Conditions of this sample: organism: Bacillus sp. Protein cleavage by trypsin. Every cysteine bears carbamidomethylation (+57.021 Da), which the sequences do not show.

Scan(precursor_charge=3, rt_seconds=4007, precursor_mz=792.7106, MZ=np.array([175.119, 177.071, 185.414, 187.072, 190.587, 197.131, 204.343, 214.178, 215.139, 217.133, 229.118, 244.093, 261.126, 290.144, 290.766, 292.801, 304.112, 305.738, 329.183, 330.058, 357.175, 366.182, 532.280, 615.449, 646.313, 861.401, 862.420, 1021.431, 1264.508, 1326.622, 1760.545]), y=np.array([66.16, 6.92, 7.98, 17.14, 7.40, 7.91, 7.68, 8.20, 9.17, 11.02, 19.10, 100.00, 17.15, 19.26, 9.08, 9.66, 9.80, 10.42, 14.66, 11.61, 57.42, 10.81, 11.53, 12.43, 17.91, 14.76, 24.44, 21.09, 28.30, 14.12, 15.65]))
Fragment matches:
175.119 y(1) +R
290.144 y(2) +D
646.313 y(5) +NEI
861.401 y(7) +SQ
1021.431 y(8) +C
1264.508 y(11) +GGE
187.072 b(2) +DA
244.093 b(3) +G
357.175 b(4) +L
329.183 a(4)
229.118 VE internal
Best candidate: DAGLVVEIAPFGGECSQNEIDR
Probability: 90%
Monoisotopic mass: 2375.1063 Da
Precursor mass error: +1.5 ppm
Bonds covered: 9 of 21
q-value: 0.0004
Order not fixed by the main ion series: D1-A2, V5-F11, G12-E14, S16-Q17, N18-I20